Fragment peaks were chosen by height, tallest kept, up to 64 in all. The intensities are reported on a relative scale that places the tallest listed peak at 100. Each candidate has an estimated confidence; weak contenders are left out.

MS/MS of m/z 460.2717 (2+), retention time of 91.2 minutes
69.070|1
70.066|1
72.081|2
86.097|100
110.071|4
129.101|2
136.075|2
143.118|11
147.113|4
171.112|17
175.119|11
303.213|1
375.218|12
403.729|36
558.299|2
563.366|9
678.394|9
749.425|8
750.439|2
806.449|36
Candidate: IGADFLKR (confident)
Mods: none
Formula: C42H70N12O11
Monoisotopic mass: 918.5287 Da
Precursor mass error: +0.2 ppm
Backbone bonds with an ion: 6 of 7
Measured neutral mass: 918.529 Da
Assigned peaks: 86.10 [imm L/I] | 143.12 [a2] | 171.11 [b2] | 175.12 [y1] | 303.21 [y2] | 375.22 [y6(2+)] | 403.73 [y7(2+)] | 563.37 [y4] | 678.39 [y5] | 749.43 [y6] | 806.45 [y7]

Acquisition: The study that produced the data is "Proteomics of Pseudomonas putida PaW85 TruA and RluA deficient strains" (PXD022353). Organism(s): Pseudomonas putida KT2440. Experimental condition: strain: PaW85 (KT2440 isogenic); material: whole cells; genotype: wild type; medium: M9 glucose + casamino acids; time: mid-log phase. The digestion used trypsin. The spectra were recorded on LTQ Orbitrap XL.